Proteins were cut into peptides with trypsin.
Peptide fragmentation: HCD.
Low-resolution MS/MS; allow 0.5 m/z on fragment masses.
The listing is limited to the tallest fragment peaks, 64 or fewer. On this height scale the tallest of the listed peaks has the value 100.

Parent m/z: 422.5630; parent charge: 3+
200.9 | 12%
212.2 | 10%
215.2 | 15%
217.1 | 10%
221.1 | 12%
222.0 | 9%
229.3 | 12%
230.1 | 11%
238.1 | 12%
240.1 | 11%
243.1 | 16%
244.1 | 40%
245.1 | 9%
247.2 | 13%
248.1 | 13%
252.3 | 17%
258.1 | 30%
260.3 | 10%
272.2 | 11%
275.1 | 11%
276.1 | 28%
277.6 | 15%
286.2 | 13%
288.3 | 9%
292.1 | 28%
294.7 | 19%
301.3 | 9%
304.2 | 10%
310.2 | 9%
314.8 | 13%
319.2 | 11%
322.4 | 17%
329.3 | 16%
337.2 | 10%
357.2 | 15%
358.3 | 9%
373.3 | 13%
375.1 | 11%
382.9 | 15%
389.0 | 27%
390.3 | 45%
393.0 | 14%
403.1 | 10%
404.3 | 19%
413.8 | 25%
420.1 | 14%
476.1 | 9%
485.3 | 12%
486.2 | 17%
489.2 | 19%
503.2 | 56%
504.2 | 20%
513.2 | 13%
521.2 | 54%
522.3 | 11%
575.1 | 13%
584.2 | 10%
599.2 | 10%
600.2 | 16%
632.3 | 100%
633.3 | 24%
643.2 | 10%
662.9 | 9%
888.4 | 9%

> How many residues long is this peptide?
A total of 11 residues.

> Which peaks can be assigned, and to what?
* 258.1 = y2-H2O
* 275.1 = b2-NH3
* 276.1 = y2
* 288.3 = y5²⁺
* 292.1 = b2
* 373.3 = y7²⁺
* 503.2 = b4-H2O
* 521.2 = b4
* 522.3 = b4 iso1
* 632.3 = y6
* 633.3 = y6 iso1

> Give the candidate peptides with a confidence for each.
KYQTLGGEIEK
Probability correct: 0.99

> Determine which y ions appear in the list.
y2, y5, y6 and y7.

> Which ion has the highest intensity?
mz=632.3; ion=y6; description=the last 6 residues (GGEIEK), charge 1+